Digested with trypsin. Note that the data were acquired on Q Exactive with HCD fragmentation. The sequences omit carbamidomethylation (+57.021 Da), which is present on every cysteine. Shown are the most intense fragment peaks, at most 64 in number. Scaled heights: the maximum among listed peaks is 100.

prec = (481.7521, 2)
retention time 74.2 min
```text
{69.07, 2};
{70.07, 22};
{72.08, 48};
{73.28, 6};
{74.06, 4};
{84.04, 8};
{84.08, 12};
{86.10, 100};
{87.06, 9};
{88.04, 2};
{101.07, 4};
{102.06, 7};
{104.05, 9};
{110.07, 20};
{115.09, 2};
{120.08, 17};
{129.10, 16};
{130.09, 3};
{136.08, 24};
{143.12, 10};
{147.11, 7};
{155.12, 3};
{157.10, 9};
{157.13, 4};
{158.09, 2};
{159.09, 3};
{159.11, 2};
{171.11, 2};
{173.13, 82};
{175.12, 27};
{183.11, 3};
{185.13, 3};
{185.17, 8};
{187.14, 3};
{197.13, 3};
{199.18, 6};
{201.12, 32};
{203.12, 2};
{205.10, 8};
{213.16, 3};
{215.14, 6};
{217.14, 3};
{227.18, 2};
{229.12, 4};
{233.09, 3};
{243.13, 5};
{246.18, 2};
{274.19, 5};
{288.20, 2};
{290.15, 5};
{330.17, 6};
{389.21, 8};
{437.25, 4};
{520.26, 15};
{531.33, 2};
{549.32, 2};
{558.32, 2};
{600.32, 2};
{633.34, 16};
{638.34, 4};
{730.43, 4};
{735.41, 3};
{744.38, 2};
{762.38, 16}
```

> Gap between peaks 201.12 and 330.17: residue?
Gap 129.05: glutamate (E), residue mass 129.04.

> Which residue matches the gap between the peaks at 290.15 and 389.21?
Between the peaks lies a gap of 99.06, matching valine (V), for which the residue mass is 99.07.

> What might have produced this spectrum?
SLELMVDR
Conf.: almost certain, 99%

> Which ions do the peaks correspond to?
86.10 (immonium L/I) | 173.13 (a2) | 72.08 (immonium V) | 201.12 (b2) | 175.12 (y1) | 762.38 (y6) | 633.34 (y5) | 520.26 (y4) | 104.05 (immonium M) | 84.04 (immonium E-H2O) | 389.21 (y3) | 102.06 (immonium E) | 215.14 (internal LE-CO) | 330.17 (b3) | 243.13 (internal LE) | 290.15 (y2) | 183.11 (b2-H2O) | 158.09 (y1-NH3) | 744.38 (y6-H2O) | 88.04 (immonium D)